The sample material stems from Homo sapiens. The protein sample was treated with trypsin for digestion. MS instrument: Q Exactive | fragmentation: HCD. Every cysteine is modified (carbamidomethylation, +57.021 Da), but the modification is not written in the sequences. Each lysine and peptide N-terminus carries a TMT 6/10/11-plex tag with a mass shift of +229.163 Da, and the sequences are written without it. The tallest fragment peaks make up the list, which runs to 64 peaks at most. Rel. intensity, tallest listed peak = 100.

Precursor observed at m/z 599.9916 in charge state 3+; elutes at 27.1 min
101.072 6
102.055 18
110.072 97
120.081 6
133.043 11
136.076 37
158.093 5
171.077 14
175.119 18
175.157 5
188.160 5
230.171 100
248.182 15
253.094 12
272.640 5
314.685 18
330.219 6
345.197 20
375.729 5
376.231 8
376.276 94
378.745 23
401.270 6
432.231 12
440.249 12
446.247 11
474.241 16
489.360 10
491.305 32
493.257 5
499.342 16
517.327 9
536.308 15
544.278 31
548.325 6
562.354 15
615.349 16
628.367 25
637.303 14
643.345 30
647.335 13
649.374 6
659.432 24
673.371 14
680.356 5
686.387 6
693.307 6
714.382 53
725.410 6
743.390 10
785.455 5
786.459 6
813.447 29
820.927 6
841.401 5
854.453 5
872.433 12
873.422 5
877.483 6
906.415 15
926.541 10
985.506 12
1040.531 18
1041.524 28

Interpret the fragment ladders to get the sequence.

Converting the precursor at m/z 599.9916 (3+) to neutral mass gives 1796.953 Da.

The y ions, taken from the C-terminus, build up from water plus a proton (19.018):
y1 376.276: +357.258 = K(+229.16)
y2 491.305: +115.029 = D
y3 628.367: +137.062 = H
y4 743.390: +115.023 = D
y5 872.433: +129.043 = E
y6 985.506: +113.073 = L/I
The gap from the last y ion to the whole peptide (MH+) is 812.45, which corresponds to residues left unassigned

Reading from the N-terminal end, the b series starts at a proton (1.007):
b(n) 544.278: +543.271 = residues left unassigned
b(n) 643.345: +99.067 = V
b(n) 714.382: +71.037 = A
b(n) 813.447: +99.065 = V
b(n) 926.541: +113.094 = L/I

Sequence with mass gaps: [gap 543.271]VAVLEDHDK. L is written for L/I.

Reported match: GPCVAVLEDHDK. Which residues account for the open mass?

543.271 = (tmt)-GPC(cam) (calculated 543.268)
Peptide mass: 1796.950 Da (calculated).

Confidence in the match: 0.99
Explained peaks:
230.171 whole tag
110.072 H immonium
376.276 y1+
714.382 b5+
491.305 y2+
544.278 b3+
643.345 b4+
813.447 b6+
628.367 y3+
314.685 y3++
102.055 E immonium
615.349 a4+
253.094 internal-DH
872.433 y5+
985.506 y6+
133.043 C(cam) immonium
743.390 y4+
926.541 b7+
686.387 a5+
785.455 a6+
493.257 y6++